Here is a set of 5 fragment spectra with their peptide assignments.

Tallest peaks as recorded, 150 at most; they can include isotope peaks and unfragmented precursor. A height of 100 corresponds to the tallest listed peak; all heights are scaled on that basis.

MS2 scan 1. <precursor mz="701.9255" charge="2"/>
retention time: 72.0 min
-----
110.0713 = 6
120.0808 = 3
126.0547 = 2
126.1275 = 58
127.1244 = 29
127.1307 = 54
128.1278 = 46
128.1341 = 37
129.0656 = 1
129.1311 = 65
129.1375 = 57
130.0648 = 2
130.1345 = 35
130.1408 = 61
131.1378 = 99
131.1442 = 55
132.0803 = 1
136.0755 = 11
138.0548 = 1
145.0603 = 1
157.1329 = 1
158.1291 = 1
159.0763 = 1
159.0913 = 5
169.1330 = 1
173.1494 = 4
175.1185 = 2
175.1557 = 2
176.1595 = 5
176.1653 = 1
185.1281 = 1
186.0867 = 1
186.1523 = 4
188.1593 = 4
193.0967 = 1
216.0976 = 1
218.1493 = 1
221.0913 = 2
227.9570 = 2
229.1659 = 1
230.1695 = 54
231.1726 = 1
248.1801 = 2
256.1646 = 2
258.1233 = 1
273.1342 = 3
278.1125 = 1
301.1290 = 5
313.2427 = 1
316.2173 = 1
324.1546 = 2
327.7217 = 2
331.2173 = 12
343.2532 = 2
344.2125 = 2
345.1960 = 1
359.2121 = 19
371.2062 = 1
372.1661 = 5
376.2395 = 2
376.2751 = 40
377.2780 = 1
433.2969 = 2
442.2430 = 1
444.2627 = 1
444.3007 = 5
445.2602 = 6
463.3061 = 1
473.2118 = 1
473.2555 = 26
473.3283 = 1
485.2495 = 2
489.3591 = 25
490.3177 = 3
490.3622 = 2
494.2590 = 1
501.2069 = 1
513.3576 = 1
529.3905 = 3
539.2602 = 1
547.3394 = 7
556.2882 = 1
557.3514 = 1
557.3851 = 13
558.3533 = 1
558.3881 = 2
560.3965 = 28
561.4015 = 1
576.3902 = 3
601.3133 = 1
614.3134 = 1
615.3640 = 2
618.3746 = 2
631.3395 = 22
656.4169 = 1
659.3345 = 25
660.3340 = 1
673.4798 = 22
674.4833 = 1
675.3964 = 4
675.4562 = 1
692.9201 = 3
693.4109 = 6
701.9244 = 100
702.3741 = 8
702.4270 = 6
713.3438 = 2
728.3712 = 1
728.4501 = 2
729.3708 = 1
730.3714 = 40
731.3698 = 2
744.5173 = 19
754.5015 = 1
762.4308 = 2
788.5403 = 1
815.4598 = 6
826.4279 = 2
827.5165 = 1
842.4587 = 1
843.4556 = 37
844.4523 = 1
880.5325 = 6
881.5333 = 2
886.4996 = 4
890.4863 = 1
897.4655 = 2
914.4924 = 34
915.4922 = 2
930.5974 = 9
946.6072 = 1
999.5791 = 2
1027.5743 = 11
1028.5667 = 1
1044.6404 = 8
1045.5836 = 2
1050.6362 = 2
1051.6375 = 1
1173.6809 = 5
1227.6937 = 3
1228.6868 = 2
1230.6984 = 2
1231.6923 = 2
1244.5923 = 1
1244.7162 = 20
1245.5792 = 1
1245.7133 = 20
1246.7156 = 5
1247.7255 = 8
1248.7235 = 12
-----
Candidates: {"[+229.1629]-ENWALAIK[+229.1629]": "99%"}
Interpreted peaks: y1 (376.2751), y2 (489.3591), y3 (560.3965), y4 (673.4798), y5 (744.5173), y6 (930.5974), y7 (1044.6404), b1 (359.2121), b2 (473.2555), b3 (659.3345), b4 (730.3714), b5 (843.4556), b6 (914.4924), b7 (1027.5743), b4-NH3 (713.3438), b5-NH3 (826.4279), b6-NH3 (897.4655), a1 (331.2173), a2 (445.2602), a3 (631.3395), a4 (702.3741), a5 (815.4598), a6 (886.4996), a7 (999.5791), p-H2O++ (692.9201), p-NH3++ (693.4109), p++ (701.9244), internal-AL-CO (157.1329), internal-AL (185.1281), internal-ALA (256.1646), internal-WA (258.1233), internal-NW-CO (273.1342), internal-NW (301.1290), internal-WAL (371.2062), internal-NWA (372.1661), internal-WALA (442.2430), internal-NWAL (485.2495), imm(W) (159.0913), whole tag (230.1695), tag reporter (126.1275), tag reporter (127.1244), tag reporter (127.1307), tag reporter (128.1278), tag reporter (128.1341), tag reporter (129.1311), tag reporter (129.1375), tag reporter (130.1345), tag reporter (130.1408), tag reporter (131.1378), tag reporter (131.1442), whole tag M+1 (231.1726), y1 M+1 (377.2780), y2 M+1 (490.3622), y3 M+1 (561.4015), b3 M+1 (660.3340), y4 M+1 (674.4833), p++ M+1 (702.4270), b4 M+1 (731.3698), b5 M+1 (844.4523), b6 M+1 (915.4922)

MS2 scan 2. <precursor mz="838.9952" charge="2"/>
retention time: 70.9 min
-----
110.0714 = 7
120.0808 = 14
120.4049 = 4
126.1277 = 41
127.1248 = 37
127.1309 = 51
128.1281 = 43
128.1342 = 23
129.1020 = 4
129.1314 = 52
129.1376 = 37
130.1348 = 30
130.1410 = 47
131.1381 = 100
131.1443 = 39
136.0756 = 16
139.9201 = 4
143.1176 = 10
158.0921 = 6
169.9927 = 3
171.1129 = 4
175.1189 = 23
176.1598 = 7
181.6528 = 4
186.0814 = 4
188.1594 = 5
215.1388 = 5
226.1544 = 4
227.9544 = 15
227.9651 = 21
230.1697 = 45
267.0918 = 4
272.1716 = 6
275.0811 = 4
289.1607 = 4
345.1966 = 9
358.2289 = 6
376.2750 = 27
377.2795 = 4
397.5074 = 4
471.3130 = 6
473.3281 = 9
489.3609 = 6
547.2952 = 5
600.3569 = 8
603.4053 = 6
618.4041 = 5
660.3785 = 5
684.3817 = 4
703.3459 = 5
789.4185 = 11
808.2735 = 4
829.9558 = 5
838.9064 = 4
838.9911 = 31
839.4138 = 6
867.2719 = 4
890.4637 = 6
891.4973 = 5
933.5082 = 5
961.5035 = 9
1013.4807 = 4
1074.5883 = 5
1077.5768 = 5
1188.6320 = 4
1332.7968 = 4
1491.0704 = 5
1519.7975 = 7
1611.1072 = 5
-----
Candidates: {"[+229.1629]-DTTLETALNIK[+229.1629]": "99%"}
Interpreted peaks: y1 (376.2750), y2 (489.3609), y3 (603.4053), y10 (1332.7968), b1 (345.1966), b3 (547.2952), b4 (660.3785), b5 (789.4185), b6 (890.4637), b7 (961.5035), b8 (1074.5883), b9 (1188.6320), a7 (933.5082), p++ (838.9911), whole tag (230.1697), tag reporter (126.1277), tag reporter (127.1248), tag reporter (127.1309), tag reporter (128.1281), tag reporter (128.1342), tag reporter (129.1314), tag reporter (129.1376), tag reporter (130.1348), tag reporter (130.1410), tag reporter (131.1381), tag reporter (131.1443), y1 M+1 (377.2795)

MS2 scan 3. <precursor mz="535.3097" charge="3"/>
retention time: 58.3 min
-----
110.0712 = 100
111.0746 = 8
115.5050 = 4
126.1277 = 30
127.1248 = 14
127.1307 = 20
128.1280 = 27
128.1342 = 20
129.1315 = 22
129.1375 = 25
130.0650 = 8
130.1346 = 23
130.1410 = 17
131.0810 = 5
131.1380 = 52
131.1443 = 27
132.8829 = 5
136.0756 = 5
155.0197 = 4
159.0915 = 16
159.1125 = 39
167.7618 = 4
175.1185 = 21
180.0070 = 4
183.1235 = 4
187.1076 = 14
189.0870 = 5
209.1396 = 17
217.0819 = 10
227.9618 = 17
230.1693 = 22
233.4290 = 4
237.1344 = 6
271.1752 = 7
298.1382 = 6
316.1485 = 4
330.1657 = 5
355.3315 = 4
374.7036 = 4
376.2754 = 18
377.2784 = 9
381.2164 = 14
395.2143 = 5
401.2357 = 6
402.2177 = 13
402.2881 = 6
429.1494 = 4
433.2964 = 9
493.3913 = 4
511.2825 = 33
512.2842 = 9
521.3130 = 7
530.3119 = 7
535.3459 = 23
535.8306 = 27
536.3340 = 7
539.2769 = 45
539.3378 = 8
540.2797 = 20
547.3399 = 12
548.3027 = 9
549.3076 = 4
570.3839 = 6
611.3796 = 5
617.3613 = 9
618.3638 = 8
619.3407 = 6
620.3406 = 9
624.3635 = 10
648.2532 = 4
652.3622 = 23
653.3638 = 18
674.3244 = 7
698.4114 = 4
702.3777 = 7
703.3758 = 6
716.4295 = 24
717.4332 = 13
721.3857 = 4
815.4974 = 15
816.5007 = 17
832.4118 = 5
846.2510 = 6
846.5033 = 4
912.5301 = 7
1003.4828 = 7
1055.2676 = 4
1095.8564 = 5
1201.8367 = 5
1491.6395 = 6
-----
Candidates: {"[+229.1629]-DGHIHVVSELLR": "99%"}
Interpreted peaks: y1 (175.1185), y5 (617.3613), y6 (716.4295), y7 (815.4974), b2 (402.2177), b3 (539.2769), b4 (652.3622), b5++ (395.2143), y2-NH3 (271.1752), a3 (511.2825), a4 (624.3635), internal-VS-CO (159.1125), internal-VS (187.1076), internal-SE-CO (189.0870), internal-HV-CO (209.1396), internal-SE (217.0819), internal-HV (237.1344), internal-VSE-H2O (298.1382), internal-VSE (316.1485), internal-SEL (330.1657), imm(H) (110.0712), whole tag (230.1693), tag reporter (126.1277), tag reporter (127.1248), tag reporter (127.1307), tag reporter (128.1280), tag reporter (128.1342), tag reporter (129.1315), tag reporter (129.1375), tag reporter (130.1346), tag reporter (130.1410), tag reporter (131.1380), tag reporter (131.1443), imm(H) M+1 (111.0746), a3 M+1 (512.2842), b3 M+1 (540.2797), y5 M+1 (618.3638), b4 M+1 (653.3638), y6 M+1 (717.4332)

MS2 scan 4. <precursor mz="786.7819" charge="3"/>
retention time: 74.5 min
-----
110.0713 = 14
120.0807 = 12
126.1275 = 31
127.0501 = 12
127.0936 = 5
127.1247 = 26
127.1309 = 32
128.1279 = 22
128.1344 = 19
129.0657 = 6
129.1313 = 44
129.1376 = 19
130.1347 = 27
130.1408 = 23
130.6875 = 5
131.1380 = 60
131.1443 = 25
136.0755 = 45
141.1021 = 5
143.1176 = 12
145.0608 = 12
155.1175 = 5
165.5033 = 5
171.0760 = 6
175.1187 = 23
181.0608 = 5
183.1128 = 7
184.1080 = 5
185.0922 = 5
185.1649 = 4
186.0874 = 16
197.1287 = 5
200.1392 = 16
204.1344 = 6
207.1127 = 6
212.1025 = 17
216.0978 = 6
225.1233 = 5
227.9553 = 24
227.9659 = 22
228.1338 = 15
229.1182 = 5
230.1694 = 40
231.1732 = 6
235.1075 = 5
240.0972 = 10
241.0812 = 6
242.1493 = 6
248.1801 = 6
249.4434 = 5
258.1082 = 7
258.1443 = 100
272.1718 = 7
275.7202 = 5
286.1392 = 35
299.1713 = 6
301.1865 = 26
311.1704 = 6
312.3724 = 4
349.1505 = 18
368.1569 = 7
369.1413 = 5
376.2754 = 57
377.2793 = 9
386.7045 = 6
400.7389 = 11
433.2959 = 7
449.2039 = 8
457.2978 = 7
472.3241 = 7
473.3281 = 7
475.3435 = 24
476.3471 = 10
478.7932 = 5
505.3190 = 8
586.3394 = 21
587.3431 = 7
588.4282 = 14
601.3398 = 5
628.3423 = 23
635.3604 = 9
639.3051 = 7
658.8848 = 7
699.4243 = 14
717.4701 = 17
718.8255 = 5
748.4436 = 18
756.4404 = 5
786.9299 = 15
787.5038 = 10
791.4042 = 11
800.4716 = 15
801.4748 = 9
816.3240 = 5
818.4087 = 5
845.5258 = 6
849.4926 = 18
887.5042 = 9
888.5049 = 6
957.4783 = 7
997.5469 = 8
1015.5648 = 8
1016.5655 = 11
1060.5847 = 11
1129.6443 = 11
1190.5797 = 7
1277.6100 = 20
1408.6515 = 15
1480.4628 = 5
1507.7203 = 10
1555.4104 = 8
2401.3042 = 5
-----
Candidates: {"[+229.1629]-VQELTSQLQEQQELVK[+229.1629]": "99%"}
Interpreted peaks: y1 (376.2754), y2 (475.3435), y3 (588.4282), y4 (717.4701), y5 (845.5258), b2 (457.2978), b3 (586.3394), b4 (699.4243), b5 (800.4716), b6 (887.5042), b7 (1015.5648), b7-H2O (997.5469), whole tag (230.1694), tag reporter (126.1275), tag reporter (127.1247), tag reporter (127.1309), tag reporter (128.1279), tag reporter (128.1344), tag reporter (129.1313), tag reporter (129.1376), tag reporter (130.1347), tag reporter (130.1408), tag reporter (131.1380), tag reporter (131.1443), whole tag M+1 (231.1732), y1 M+1 (377.2793), y2 M+1 (476.3471), b3 M+1 (587.3431), b5 M+1 (801.4748), b6 M+1 (888.5049)

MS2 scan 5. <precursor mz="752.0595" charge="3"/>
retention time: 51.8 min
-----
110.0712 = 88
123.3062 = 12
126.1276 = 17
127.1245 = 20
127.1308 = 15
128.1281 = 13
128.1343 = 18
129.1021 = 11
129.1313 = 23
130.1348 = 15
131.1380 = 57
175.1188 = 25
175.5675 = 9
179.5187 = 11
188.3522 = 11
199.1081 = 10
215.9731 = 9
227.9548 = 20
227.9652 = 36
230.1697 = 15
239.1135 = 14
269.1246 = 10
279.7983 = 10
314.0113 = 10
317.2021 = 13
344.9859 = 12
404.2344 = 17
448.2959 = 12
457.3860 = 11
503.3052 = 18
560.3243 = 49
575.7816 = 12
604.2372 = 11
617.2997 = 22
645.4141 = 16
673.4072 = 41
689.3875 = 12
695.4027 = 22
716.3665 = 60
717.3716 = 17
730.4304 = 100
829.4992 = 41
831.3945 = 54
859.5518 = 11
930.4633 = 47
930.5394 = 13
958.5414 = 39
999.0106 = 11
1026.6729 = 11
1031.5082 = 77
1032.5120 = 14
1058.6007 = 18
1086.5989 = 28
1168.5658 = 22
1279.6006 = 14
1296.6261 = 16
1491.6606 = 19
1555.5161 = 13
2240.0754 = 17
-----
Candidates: {"[+229.1629]-SSVGIGVEQHTVDVGQGAER": "99%"}
Interpreted peaks: y1 (175.1188), y6 (617.2997), y7 (716.3665), y8 (831.3945), y9 (930.4633), y10 (1031.5082), y11 (1168.5658), y12 (1296.6261), b1 (317.2021), b2 (404.2344), b3 (503.3052), b4 (560.3243), b5 (673.4072), b6 (730.4304), b7 (829.4992), b8 (958.5414), b9 (1086.5989), y11-H2O++ (575.7816), y12-NH3 (1279.6006), a5 (645.4141), a8 (930.5394), a9 (1058.6007), internal-HT (239.1135), imm(H) (110.0712), whole tag (230.1697), tag reporter (126.1276), tag reporter (127.1245), tag reporter (127.1308), tag reporter (128.1281), tag reporter (128.1343), tag reporter (129.1313), tag reporter (130.1348), tag reporter (131.1380), y7 M+1 (717.3716), y10 M+1 (1032.5120)

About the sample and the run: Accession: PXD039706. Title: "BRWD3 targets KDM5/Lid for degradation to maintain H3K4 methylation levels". Derived from Drosophila melanogaster. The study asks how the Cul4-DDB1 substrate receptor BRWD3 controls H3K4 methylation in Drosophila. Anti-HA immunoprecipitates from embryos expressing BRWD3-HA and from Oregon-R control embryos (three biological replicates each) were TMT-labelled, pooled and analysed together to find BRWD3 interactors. The sample: material: embryos; time: 18-24 h after egg laying; extract: anti-HA immunoprecipitation; mixed conditions: BRWD3-HA IP and Oregon-R control IP, 3 replicates each. Digestion: trypsin. Instrument and fragmentation method: Orbitrap Fusion, HCD.